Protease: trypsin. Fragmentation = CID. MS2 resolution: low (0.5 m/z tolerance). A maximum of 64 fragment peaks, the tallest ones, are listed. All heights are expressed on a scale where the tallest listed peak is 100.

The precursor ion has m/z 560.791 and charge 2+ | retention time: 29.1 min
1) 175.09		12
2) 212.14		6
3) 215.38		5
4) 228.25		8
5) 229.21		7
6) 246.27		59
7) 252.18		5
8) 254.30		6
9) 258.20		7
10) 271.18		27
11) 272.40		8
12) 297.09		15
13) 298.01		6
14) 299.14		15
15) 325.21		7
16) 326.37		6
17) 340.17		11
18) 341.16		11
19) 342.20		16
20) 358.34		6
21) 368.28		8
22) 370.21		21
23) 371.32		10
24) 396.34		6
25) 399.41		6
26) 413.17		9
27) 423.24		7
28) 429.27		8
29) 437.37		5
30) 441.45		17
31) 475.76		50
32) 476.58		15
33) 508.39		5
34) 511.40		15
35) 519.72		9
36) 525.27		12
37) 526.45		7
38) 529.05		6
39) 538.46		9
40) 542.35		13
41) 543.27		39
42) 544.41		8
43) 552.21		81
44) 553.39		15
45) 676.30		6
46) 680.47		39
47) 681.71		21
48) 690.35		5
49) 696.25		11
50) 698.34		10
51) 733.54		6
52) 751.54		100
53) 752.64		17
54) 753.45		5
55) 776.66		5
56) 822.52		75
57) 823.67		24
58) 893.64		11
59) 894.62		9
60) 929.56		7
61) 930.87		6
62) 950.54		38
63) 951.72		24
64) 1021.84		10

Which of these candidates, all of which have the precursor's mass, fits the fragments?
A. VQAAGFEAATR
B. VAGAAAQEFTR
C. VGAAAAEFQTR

It is B, VAGAAAQEFTR. Series b and y, matched ions: 9 for A, 17 for B and 12 for C.

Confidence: 0.99
Peak assignments: 175.09 is y1, 680.47 is y5, 751.54 is y6, 822.52 is y7, 893.64 is y8, 950.54 is y9, 475.76 is y9 2+, 511.40 is y10 2+, 228.25 is b3, 299.14 is b4, 370.21 is b5, 441.45 is b6, 698.34 is b8, 258.20 is y2-H2O, 733.54 is y6-H2O, 929.56 is b10-NH3, 271.18 is a4, 752.64 is y6 isotope, 823.67 is y7 isotope, 951.72 is y9 isotope